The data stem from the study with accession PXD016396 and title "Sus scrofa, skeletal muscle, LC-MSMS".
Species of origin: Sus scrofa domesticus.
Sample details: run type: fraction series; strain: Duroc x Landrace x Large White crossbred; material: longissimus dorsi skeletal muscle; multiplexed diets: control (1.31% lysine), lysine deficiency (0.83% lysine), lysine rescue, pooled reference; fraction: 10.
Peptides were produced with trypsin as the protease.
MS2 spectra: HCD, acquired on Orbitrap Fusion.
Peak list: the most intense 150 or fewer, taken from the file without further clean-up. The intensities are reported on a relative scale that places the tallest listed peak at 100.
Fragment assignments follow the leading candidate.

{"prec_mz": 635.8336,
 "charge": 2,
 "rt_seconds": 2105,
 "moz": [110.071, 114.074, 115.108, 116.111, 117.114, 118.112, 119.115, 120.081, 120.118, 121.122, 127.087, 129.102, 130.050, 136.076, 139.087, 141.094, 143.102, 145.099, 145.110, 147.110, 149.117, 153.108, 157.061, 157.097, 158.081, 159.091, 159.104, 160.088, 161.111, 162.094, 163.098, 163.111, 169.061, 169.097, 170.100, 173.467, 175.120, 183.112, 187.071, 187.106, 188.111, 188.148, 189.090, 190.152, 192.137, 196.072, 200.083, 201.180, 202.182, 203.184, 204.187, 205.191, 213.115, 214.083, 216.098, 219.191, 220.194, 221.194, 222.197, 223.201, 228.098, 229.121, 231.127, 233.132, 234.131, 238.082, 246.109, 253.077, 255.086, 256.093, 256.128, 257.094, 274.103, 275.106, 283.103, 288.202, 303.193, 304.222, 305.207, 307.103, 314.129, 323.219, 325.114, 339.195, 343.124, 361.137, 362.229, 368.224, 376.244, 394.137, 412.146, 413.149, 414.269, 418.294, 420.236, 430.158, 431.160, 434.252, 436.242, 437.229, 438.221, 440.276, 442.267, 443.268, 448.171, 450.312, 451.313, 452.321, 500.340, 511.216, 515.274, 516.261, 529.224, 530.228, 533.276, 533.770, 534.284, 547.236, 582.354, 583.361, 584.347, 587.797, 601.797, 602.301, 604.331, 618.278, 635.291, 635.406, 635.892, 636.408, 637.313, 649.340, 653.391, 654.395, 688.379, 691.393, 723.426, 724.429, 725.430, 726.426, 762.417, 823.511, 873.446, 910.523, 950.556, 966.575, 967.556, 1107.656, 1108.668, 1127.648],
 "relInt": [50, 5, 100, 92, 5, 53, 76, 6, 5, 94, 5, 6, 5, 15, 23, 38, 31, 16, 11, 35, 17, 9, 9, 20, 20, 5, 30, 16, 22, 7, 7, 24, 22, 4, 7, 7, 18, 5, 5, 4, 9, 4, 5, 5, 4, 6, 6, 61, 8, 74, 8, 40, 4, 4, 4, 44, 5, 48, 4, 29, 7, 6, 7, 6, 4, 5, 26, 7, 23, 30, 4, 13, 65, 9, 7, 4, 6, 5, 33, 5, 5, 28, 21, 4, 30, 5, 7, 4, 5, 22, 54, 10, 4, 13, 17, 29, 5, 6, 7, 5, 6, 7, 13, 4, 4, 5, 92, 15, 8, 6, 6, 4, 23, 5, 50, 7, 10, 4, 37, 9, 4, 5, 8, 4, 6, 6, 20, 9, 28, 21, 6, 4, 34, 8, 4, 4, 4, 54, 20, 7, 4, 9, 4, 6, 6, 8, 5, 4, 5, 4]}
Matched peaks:
451.313  y1 +K[iTRAQ8plex]
582.354  y2 +M
653.391  y3 +A
724.429  y4 +A
823.511  y5 +V
910.523  y6 +S
130.050  b1 +[Acetyl]-S
187.071  b2 +G
274.103  b3 +S
361.137  b4 +S
448.171  b5 +S
547.236  b6 +V
618.278  b7 +A
169.061  b2-H2O
256.093  b3-H2O
343.124  b4-H2O
430.158  b5-H2O
529.224  b6-H2O
246.109  a3
115.108  reporter ion
116.111  reporter ion
117.114  reporter ion
118.112  reporter ion
119.115  reporter ion
120.118  reporter ion
121.122  reporter ion
275.106  b3 isotope
431.160  b5-H2O isotope
452.321  y1 isotope
530.228  b6-H2O isotope
583.361  y2 isotope
654.395  y3 isotope
725.430  y4 isotope
ID: [Acetyl]-SGSSSVAAMK[iTRAQ8plex]
Estimated confidence: 99%
Calculated monoisotopic mass: 1269.6542 Da | Intensity explained: 40% | Protein's organism: Sus scrofa | Precursor neutral mass: 1269.653 Da | Residues whose order the peaks leave open: none